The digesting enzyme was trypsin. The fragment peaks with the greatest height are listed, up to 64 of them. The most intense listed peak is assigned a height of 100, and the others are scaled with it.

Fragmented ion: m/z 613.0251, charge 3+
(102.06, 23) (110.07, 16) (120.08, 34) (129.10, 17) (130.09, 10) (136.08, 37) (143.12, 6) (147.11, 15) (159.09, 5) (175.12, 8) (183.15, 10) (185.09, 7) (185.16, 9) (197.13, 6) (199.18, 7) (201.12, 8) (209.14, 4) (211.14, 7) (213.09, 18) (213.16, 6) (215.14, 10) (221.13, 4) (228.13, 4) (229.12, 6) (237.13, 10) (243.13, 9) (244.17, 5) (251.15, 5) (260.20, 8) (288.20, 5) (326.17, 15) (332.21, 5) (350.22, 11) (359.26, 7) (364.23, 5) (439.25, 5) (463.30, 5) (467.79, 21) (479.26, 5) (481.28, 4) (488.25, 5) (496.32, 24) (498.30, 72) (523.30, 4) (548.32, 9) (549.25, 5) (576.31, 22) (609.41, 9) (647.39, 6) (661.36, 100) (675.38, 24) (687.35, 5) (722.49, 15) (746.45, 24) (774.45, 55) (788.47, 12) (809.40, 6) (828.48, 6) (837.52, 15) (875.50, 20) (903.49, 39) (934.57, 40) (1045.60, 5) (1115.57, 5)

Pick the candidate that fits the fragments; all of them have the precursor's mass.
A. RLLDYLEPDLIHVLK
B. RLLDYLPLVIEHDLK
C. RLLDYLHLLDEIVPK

Option A.

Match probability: 99%
Peaks accounted for:
102.06 immonium E
110.07 immonium H
129.10 y1-H2O
130.09 y1-NH3
136.08 immonium Y
147.11 y1
185.09 PD-CO internal
185.16 VL-CO internal
201.12 LD-CO internal
209.14 HV-CO internal
213.09 PD internal
213.16 VL internal
215.14 LE-CO internal
229.12 LD internal
237.13 HV internal
243.13 LE internal
251.15 IH internal
260.20 y2
326.17 PDL internal
350.22 IHV internal
359.26 y3
364.23 LIH internal
439.25 PDLI internal
463.30 LIHV internal
467.79 y8²⁺
479.26 DLIH internal
481.28 b4-NH3
496.32 y4
498.30 b4
523.30 y9-H2O²⁺
576.31 PDLIH internal
609.41 y5
661.36 b5
675.38 PDLIHV internal
722.49 y6
746.45 a6
774.45 b6
837.52 y7
875.50 a7
903.49 b7
934.57 y8
1045.60 y9-H2O
1115.57 b9